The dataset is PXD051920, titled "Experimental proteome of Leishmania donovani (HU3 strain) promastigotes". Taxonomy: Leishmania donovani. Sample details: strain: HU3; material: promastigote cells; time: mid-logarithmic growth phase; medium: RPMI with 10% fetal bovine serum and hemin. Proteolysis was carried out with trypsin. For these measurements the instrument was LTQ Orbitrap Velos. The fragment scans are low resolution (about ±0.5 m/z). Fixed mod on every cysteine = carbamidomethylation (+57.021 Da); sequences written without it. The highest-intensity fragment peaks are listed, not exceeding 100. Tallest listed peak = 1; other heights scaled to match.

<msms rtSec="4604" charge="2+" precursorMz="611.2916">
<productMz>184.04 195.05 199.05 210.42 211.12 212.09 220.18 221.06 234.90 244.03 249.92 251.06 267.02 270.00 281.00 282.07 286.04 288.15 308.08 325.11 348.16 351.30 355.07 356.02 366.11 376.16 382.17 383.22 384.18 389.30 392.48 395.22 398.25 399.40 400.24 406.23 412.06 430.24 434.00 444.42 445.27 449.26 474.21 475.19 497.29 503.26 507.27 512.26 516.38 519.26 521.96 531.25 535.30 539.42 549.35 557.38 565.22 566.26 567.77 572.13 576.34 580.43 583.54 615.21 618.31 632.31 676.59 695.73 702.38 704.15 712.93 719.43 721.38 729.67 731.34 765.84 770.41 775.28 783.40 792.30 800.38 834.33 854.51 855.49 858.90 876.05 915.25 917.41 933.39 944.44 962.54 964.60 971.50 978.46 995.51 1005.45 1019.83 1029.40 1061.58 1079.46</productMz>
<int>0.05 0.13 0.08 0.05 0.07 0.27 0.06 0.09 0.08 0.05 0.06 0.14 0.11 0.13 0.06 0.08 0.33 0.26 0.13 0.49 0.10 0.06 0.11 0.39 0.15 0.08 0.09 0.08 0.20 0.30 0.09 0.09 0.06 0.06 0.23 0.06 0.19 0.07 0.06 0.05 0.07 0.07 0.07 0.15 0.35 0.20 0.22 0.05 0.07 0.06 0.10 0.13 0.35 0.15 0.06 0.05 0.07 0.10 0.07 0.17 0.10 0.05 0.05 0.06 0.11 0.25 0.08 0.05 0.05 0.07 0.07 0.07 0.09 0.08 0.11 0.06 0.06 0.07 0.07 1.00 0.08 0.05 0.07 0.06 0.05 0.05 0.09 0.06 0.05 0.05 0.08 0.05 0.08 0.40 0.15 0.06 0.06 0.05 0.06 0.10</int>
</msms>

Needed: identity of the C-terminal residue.
The residue is arginine (R).

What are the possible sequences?
AATWCNETLR - 98%

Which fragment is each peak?
y6 792.30
y7 978.46
y3 389.30
y2 288.15
y5 632.31
b5-H2O 572.13
y8 1079.46
y6-NH3 775.28
b4 430.24
b8-NH3 917.41
b3 244.03
b9-H2O 1029.40

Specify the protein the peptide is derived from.
Metallopeptidase M24 family protein (CGC21_19510, A0A504XQH2), residues 1433 to 1442; number of other genes with the same peptide: 3.

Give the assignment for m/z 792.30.
Ion: y6. m/z: 792.30. Corresponds to the last 6 residues (CNETLR), charge 1+.

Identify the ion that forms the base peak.
The annotation at m/z 792.30 is y6, which stands for the last 6 residues (CNETLR), charge 1+.